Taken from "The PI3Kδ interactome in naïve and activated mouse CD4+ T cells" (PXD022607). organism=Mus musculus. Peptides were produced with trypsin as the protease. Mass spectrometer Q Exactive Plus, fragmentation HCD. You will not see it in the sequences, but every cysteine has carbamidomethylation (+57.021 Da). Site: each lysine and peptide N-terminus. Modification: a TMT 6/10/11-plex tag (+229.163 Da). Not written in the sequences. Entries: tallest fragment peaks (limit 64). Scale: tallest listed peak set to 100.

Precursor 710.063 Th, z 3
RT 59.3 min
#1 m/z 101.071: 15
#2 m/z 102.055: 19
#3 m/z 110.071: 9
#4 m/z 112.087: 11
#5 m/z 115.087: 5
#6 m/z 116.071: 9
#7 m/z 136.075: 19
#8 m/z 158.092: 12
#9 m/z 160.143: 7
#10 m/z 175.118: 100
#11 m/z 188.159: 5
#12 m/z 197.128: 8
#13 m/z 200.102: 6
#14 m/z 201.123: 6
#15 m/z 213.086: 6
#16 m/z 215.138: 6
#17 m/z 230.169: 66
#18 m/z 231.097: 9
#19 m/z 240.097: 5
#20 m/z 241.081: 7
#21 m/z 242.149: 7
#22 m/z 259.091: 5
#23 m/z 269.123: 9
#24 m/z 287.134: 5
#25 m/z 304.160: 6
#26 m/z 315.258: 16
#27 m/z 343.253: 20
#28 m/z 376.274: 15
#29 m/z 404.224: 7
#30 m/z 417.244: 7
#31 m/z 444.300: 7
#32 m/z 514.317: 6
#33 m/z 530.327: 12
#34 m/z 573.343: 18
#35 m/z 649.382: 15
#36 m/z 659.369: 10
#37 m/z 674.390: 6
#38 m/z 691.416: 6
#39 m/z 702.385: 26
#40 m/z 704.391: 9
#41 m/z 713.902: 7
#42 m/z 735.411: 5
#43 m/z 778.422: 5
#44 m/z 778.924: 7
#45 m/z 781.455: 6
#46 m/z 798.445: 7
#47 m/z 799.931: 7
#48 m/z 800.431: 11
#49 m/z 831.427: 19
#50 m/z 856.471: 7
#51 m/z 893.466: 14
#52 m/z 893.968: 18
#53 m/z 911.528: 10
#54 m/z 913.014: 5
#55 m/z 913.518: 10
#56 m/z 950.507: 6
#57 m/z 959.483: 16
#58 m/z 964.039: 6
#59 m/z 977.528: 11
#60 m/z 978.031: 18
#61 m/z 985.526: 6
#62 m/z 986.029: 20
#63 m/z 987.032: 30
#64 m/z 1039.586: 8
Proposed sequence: ITEEEQLQLREILER
Conf.: confident, 99%
PTMs: only the fixed ones
Intensity explained: 75%
Backbone bonds with an ion: 11 of 14
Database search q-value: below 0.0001
Protein: Phosphatidylinositol 4,5-bisphosphate 3-kinase catalytic subunit delta isoform (Pik3cd, Q3T9Y0)
Residues: 503-517
Measured neutral mass: 2127.167 Da
Order taken from the database: L7-R10
Annotation:
#1 m/z 101.071: 15 <immonium Q>
#2 m/z 102.055: 19 <immonium E>
#3 m/z 110.071: 9 <none>
#4 m/z 112.087: 11 <immonium R-NH3>
#5 m/z 115.087: 5 <none>
#6 m/z 116.071: 9 <none>
#7 m/z 136.075: 19 <none>
#8 m/z 158.092: 12 <y1-NH3>
#9 m/z 160.143: 7 <none>
#10 m/z 175.118: 100 <y1>
#11 m/z 188.159: 5 <none>
#12 m/z 197.128: 8 <none>
#13 m/z 200.102: 6 <none>
#14 m/z 201.123: 6 <none>
#15 m/z 213.086: 6 <TE-H2O internal>
#16 m/z 215.138: 6 <none>
#17 m/z 230.169: 66 <tag ion>
#18 m/z 231.097: 9 <TE internal>
#19 m/z 240.097: 5 <none>
#20 m/z 241.081: 7 <EE-H2O internal>
#21 m/z 242.149: 7 <QL internal>
#22 m/z 259.091: 5 <EE internal>
#23 m/z 269.123: 9 <none>
#24 m/z 287.134: 5 <y2-NH3>
#25 m/z 304.160: 6 <y2>
#26 m/z 315.258: 16 <a1>
#27 m/z 343.253: 20 <b1>
#28 m/z 376.274: 15 <none>
#29 m/z 404.224: 7 <none>
#30 m/z 417.244: 7 <y3>
#31 m/z 444.300: 7 <b2>
#32 m/z 514.317: 6 <none>
#33 m/z 530.327: 12 <y4>
#34 m/z 573.343: 18 <b3>
#35 m/z 649.382: 15 <y10++>
#36 m/z 659.369: 10 <y5>
#37 m/z 674.390: 6 <a4>
#38 m/z 691.416: 6 <none>
#39 m/z 702.385: 26 <b4>
#40 m/z 704.391: 9 <prec-NH3+++>
#41 m/z 713.902: 7 <y11++>
#42 m/z 735.411: 5 <b10++>
#43 m/z 778.422: 5 <y12++>
#44 m/z 778.924: 7 <y12++ iso1>
#45 m/z 781.455: 6 <none>
#46 m/z 798.445: 7 <y6-NH3>
#47 m/z 799.931: 7 <b11++>
#48 m/z 800.431: 11 <b11++ iso1>
#49 m/z 831.427: 19 <b5>
#50 m/z 856.471: 7 <b12++>
#51 m/z 893.466: 14 <y14++>
#52 m/z 893.968: 18 <y14++ iso1>
#53 m/z 911.528: 10 <y7-NH3>
#54 m/z 913.014: 5 <b13++>
#55 m/z 913.518: 10 <b13++ iso1>
#56 m/z 950.507: 6 <none>
#57 m/z 959.483: 16 <b6>
#58 m/z 964.039: 6 <none>
#59 m/z 977.528: 11 <b14++>
#60 m/z 978.031: 18 <b14++ iso1>
#61 m/z 985.526: 6 <none>
#62 m/z 986.029: 20 <none>
#63 m/z 987.032: 30 <none>
#64 m/z 1039.586: 8 <y8-NH3>